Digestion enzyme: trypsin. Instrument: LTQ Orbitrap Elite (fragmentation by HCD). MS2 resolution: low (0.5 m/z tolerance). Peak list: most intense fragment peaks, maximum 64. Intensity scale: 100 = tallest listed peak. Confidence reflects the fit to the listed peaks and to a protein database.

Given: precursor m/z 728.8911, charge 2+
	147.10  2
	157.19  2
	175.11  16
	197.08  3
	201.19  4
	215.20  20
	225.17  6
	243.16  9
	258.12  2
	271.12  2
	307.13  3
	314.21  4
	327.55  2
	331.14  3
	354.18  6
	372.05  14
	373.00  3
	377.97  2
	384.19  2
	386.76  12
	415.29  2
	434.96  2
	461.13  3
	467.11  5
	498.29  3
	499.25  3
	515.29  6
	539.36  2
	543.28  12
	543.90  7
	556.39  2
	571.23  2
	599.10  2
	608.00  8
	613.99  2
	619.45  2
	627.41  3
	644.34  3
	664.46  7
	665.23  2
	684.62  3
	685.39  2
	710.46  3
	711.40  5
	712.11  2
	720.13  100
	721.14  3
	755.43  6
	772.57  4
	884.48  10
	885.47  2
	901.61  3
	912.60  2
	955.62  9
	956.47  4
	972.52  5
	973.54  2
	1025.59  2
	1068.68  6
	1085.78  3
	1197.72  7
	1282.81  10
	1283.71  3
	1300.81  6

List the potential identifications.
EIELAEQEAIRR (99%)

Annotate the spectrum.
720.13: parent-H2O 2+ | 215.20: a2 | 175.11: y1 | 372.05: b3 | 386.76: y6 2+ | 543.28: y9 2+ | 884.48: y7-NH3 | 1282.81: b11 | 243.16: b2 | 955.62: y8-NH3 | 608.00: y10 2+ | 664.46: y11 2+ | 354.18: b3-H2O | 755.43: y6-NH3 | 225.17: b2-H2O | 515.29: y4 | 972.52: y8 | 314.21: y2-NH3 | 772.57: y6 | 956.47: y8-NH3 isotope | 1283.71: b11 isotope | 498.29: y4-NH3 | 901.61: y7 | 331.14: y2 | 644.34: y5 | 627.41: y5-NH3 | 373.00: b3 isotope | 885.47: y7-NH3 isotope | 157.19: y1-H2O | 973.54: y8 isotope | 556.39: b5

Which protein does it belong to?
Band 7 protein (Ccel_1382, B8I1D8, Ruminiclostridium cellulolyticum), residues 291 to 302.

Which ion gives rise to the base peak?
m/z 720.13 is parent-H2O 2+: the whole peptide after loss of water.

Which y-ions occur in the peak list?
y1, y2, y4, y5, y6, y7, y8, y9, y10 and y11.